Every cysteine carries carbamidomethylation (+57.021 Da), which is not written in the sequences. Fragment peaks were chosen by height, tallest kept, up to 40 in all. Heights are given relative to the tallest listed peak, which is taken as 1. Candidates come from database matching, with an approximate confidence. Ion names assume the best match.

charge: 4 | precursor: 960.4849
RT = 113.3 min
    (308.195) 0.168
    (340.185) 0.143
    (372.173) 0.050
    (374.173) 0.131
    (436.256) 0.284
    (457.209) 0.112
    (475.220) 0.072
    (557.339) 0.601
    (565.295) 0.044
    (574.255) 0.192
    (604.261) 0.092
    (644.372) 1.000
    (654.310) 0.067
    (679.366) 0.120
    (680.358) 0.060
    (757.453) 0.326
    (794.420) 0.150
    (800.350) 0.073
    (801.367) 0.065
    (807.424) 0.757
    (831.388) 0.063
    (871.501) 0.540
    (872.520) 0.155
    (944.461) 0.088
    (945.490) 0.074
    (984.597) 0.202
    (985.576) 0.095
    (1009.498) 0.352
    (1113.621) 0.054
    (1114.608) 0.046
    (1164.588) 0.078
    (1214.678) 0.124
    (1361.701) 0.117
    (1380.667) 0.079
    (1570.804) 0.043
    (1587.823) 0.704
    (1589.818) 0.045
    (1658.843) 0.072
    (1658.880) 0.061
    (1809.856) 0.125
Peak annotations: y6 644.372, b7 807.424, y14 1587.823, y5 557.339, y8 871.501, y7 757.453, y8(2+) 436.256, y9 984.597, int. PM[+15.9949]ITD 574.255, int. PPI 308.195, y14(2+) 794.420, int. IEP 340.185, int. PEF 374.173, y11 1214.678, b6 679.366, int. PEFTE 604.261, b12 1380.667, b10 1164.588, int. PEFT 475.220, int. PELAEN 654.310, y15 1658.880, y10 1113.621, b3 372.173, y14-NH3 1570.804
First choice: EIEPPIQPM[+15.9949]ITDPELAENFAPEFTELNLSPVVSR (90%)
Precursor mass error: +2.1 ppm | Matched intensity: 79% | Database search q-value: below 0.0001 | Protein match: Serine/threonine-protein kinase psk1 (SMACR_02918, A0A8S8ZZQ2) | Species: Sordaria macrospora

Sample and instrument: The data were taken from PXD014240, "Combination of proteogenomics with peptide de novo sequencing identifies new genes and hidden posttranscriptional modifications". Origin (species): Sordaria macrospora. Experimental condition: strain: R19027 (wild type); genotype: wild type; genome: PRJNA391581; material: mycelium; time: 7 days; medium: BMM liquid medium; method: trypsin digestion, pH 8. The digesting enzyme was trypsin.